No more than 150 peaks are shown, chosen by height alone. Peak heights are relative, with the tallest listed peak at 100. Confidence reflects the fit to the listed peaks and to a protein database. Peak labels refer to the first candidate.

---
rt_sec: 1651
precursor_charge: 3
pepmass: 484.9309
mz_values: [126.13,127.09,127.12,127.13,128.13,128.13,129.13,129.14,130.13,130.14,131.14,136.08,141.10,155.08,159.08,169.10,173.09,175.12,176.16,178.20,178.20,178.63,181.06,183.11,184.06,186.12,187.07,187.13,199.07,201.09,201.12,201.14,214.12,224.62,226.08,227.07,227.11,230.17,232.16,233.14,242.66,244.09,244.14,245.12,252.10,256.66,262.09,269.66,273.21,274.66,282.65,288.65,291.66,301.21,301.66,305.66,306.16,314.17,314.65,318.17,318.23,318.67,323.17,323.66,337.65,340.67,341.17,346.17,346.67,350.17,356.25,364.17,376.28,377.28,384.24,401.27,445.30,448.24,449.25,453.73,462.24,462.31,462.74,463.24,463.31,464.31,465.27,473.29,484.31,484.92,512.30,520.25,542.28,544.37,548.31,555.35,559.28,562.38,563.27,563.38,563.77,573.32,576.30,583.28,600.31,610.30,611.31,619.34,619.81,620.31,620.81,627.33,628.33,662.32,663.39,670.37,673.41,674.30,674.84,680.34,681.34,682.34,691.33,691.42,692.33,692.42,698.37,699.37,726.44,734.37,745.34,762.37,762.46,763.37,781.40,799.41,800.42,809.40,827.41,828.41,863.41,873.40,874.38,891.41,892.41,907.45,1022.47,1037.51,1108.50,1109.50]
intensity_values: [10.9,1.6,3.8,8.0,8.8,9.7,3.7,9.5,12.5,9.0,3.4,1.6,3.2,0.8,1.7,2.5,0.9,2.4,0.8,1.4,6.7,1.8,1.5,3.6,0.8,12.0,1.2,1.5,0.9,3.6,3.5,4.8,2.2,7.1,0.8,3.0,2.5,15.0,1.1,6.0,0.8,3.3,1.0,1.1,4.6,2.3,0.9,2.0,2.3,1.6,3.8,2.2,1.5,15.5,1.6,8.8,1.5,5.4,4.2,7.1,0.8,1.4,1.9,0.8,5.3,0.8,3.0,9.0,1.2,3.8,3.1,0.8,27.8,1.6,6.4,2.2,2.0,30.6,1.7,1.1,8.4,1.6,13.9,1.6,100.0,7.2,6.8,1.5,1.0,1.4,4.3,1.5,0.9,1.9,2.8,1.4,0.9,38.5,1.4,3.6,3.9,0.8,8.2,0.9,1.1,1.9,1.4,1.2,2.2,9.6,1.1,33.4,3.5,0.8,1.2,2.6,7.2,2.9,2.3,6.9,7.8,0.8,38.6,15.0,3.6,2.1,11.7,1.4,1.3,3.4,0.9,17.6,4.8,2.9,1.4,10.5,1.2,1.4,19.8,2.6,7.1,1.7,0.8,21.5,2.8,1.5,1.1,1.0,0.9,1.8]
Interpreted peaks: 463.31 y2; 691.33 b4; 562.38 y3; 627.33 b4-CH4SO; 448.24 b2; 376.28 y1; 891.41 b6; 827.41 b6-CH4SO; 762.37 b5; 301.21 b1; 230.17 cleaved tag; 691.42 y4; 130.13 reporter ion; 698.37 b5-CH4SO; 126.13 reporter ion; 128.13 reporter ion; 129.14 reporter ion; 130.14 reporter ion; 128.13 reporter ion; 576.30 b3; 127.13 reporter ion; 464.31 y2 13C; 673.41 y4-H2O; 863.41 a6; 384.24 b2-CH4SO; 762.46 y5; 512.30 b3-CH4SO; 127.12 reporter ion; 129.13 reporter ion; 692.33 b4 13C; 201.09 int(AE); 563.38 y3 13C; 628.33 b4-CH4SO 13C; 734.37 a5; 131.14 reporter ion; 244.09 int(QD); 763.37 b5 13C; 674.30 b4-NH3; 548.31 a3; 892.41 b6 13C; 828.41 b6-CH4SO 13C; 273.21 a1; 692.42 y4 13C; 445.30 y2-H2O; 544.37 y3-H2O; 159.08 int(DA-CO); 449.25 b2 13C; 873.40 b6-H2O; 377.28 y1 13C; 699.37 b5-CH4SO 13C; 187.07 int(DA); 232.16 y2(2+); 745.34 b5-NH3; 173.09 int(AE-CO); 874.38 b6-NH3
What it could be: {"[TMT6plex]-AM[Oxidation]QDAEVSK[TMT6plex]": "99%"}
Modified residues: a TMT 6/10/11-plex tag on the N-terminus, oxidation on M2 and a TMT 6/10/11-plex tag on K9
Molecular formula: C55[13C]8H107N13[15N]2O21S
Intensity explained: 68%
From protein: Stress-70 protein, mitochondrial (Hspa9, P38647)
Position in protein: 369-377
Taxon: Mus musculus
Observed mass: 1451.771 Da

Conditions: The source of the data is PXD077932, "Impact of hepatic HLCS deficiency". The sample was sourced from Mus musculus. Experimental condition: run type: fraction series; material: liver; genotype: Hlcs floxed; time: 24 h fasted; tmt mix: eGFP-injected control and iCre-injected Hlcs liver knockout; fraction: 21. Proteolytic enzyme: trypsin. Which instrument and fragmentation? Orbitrap Fusion Lumos and HCD.